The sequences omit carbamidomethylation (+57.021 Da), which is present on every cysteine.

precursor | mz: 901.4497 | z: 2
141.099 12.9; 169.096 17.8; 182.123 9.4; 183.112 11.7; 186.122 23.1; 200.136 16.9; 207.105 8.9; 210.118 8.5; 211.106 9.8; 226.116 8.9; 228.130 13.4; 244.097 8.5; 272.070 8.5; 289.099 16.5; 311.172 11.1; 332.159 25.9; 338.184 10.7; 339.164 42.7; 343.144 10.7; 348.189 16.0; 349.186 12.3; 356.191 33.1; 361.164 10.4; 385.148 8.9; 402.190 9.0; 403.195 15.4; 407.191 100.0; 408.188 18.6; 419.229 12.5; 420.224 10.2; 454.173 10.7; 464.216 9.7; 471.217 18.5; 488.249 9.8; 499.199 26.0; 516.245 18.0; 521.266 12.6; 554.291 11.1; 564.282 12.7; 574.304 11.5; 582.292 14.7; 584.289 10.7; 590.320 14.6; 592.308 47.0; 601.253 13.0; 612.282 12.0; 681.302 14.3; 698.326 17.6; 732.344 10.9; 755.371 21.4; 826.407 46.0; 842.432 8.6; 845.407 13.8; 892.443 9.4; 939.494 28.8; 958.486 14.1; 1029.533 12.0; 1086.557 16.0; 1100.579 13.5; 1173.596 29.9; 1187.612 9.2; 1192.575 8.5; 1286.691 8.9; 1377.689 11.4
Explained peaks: 464.22 is y4; 592.31 is y5 +K; 755.37 is y6 +Y; 826.41 is y7 +A; 939.49 is y8 +I; 1086.56 is y9 +F; 1173.60 is y10 +S; 1286.69 is y11 +I; 356.19 is b3 +QVQ; 211.11 is b2-NH3; 338.18 is b3-H2O; 339.16 is b3-NH3; 499.20 is b4-NH3; 612.28 is b5-NH3; 698.33 is b6-H2O; 845.41 is b7-H2O; 958.49 is b8-H2O; 1029.53 is b9-H2O; 1192.58 is b10-H2O; 200.14 is a2; 892.44 is p-H2O²⁺; 169.10 is int. PA; 289.10 is int. QC; 348.19 is int. ISF; 419.23 is int. SFIA
Putative IDs: {"QVQCISFIAYKPANY": "99%"}
Calculated monoisotopic mass: 1800.8869 Da; Explained intensity: 46%; Bond coverage: 9 of 14; Measured neutral mass: 1800.885 Da; Order not fixed by the main ion series: Q1-Q3, P12-Y15

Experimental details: Phosphorylation and O-GlcNAcylation of the Plum pox virus coat protein were mapped in virions purified from different hosts and virus strains. This run is a phosphopeptide-enriched sample of virions from Prunus persica infected with the PPV-5'BD-GFP clone. Recorded for this sample: material: purified virions; extract: phosphopeptide enrichment (IMAC). The digesting enzyme was trypsin. Spectrometer: TripleTOF 5600.